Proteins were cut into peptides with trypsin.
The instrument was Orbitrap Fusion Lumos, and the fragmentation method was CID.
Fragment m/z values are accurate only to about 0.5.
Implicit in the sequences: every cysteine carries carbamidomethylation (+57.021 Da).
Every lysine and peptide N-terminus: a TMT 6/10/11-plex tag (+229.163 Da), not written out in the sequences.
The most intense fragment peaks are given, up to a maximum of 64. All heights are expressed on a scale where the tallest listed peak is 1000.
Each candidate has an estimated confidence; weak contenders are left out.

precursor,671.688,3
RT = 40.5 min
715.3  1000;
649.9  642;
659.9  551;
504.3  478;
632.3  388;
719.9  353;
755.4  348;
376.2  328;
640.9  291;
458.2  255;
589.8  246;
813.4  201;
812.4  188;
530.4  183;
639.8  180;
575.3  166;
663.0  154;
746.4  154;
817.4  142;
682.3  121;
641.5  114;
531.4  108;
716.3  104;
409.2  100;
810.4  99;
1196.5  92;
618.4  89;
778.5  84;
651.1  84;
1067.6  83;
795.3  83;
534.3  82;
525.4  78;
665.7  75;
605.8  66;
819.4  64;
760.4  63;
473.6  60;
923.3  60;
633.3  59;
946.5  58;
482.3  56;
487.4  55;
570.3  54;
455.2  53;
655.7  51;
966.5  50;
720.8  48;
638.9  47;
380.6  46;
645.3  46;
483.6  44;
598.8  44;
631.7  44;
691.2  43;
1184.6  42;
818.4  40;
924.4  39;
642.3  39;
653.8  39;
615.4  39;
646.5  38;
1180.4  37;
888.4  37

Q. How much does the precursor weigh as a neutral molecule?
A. First m/z − 1.00728, then × 3: 2012.042 Da.

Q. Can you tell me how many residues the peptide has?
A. 15 residues long.

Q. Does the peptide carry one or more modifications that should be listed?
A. None.

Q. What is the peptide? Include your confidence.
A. EVPCPPGTEGQGAQK - secure, 99%

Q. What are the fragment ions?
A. y1 = 376.2; y5^2 = 380.6; y6^2 = 409.2; b2 = 458.2; y2 = 504.3; b8^2 = 534.3; y3 = 575.3; b9-H2O^2 = 589.8; b9^2 = 598.8; y4-NH3 = 615.4; b10-H2O^2 = 618.4; y4 = 632.3; y4 iso1 = 633.3; y11-H2O^2 = 640.9; y11^2 = 649.9; b11-H2O^2 = 682.3; b4 = 715.3; b4 iso1 = 716.3; b12^2 = 719.9; b13-H2O^2 = 746.4; b13^2 = 755.4; y5 = 760.4; y13^2 = 778.5; b14-H2O^2 = 810.4; b5 = 812.4; y6 = 817.4; y6 iso1 = 818.4; y7 = 946.5; b7 = 966.5; b8 = 1067.6; y10-NH3 = 1184.6; b9 = 1196.5